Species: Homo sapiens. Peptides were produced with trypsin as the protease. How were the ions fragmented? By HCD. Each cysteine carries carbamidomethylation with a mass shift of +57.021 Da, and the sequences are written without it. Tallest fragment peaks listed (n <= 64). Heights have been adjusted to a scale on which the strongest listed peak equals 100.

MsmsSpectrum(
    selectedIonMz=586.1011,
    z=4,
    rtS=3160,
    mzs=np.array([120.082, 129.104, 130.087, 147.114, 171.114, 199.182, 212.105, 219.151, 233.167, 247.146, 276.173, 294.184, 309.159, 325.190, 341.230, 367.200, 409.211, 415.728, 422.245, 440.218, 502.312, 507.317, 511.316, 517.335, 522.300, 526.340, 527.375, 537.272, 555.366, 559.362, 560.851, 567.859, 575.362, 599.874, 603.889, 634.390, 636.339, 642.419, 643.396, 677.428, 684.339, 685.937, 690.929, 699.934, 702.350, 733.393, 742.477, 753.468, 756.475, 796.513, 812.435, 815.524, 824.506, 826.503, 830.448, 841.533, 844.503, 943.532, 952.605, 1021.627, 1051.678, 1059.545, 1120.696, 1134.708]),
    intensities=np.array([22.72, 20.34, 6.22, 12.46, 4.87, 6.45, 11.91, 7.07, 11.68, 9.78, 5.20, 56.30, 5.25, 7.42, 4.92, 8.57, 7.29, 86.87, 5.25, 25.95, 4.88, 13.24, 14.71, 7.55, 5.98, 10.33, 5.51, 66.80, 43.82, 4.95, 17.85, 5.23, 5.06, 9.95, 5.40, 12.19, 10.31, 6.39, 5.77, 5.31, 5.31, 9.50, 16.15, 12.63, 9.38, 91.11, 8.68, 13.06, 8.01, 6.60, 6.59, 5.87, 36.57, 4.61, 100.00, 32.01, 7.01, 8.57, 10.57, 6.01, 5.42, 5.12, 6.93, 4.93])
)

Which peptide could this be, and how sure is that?
ALRTLPTAKVFISLPPNLDFK - very high

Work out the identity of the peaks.
120.082 immonium F, 129.104 y1-H2O, 130.087 y1-NH3, 147.114 y1, 212.105 internal-PN, 219.151 internal-VF-CO, 247.146 internal-VF, 276.173 y2-H2O, 294.184 y2, 309.159 internal-PPN, 325.190 internal-PNL, 341.230 b3, 367.200 y6++, 409.211 y3, 415.728 y7++, 422.245 internal-LPPN, 440.218 internal-PNLD, 517.335 b10-H2O++, 522.300 y4, 526.340 b10++, 527.375 a5, 537.272 internal-PPNLD, 555.366 b5, 599.874 b11++, 636.339 y5, 684.339 internal-PPNLDF, 690.929 b13-H2O++, 699.934 b13++, 733.393 y6, 753.468 b7, 756.475 b14++, 796.513 a8, 812.435 y7-H2O, 824.506 b8, 830.448 y7, 943.532 y8, 952.605 b9, 1051.678 b10

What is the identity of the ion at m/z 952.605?
m/z 952.605 is b9: the first 9 residues (ALRTLPTAK), charge 1+.

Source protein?
Tubulin monoglycylase TTLL3 (TTLL3, Q9Y4R7), residues 611 to 631.

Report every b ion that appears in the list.
b3, b5, b7, b8, b9, b10, b11, b13 and b14.